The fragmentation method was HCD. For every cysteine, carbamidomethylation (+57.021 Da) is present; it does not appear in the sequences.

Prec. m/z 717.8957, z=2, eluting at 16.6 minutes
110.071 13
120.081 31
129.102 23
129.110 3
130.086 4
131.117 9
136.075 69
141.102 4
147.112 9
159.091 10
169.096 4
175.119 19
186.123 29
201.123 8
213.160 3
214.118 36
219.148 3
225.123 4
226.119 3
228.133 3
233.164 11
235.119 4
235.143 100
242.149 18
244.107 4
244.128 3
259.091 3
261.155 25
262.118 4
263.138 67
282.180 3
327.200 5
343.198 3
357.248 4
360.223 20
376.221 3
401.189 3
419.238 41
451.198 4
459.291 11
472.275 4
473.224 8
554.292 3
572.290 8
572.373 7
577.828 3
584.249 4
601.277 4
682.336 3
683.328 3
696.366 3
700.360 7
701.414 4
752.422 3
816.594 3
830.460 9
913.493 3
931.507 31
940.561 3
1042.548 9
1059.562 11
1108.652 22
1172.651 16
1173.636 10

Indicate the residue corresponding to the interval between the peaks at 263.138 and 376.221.
Spacing 113.083 -> leucine or isoleucine (L/I), residue mass 113.084.

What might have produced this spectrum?
YVLQTEELVVNK 99%

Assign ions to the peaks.
235.14,a2
136.08,Y immonium
263.14,b2
214.12,int VN
931.51,y8
186.12,int VN-CO
261.16,y2
129.10,y1-H2O
360.22,y3
242.15,int LQ
1172.65,y10
1059.56,y9
459.29,y4
830.46,y7
147.11,y1
473.22,int TEEL
572.37,y5
130.09,y1-NH3
701.41,y6
343.20,y3-NH3
376.22,b3
213.16,int VL
244.13,y2-NH3
577.83,y10-H2O^2
913.49,y8-H2O
259.09,int EE

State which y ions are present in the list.
y1, y2, y3, y4, y5, y6, y7, y8, y9 and y10.

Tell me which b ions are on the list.
b2 and b3.

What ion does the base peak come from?
What appears at m/z 235.143 is a2, namely the first 2 residues (YV), charge 1+, minus CO.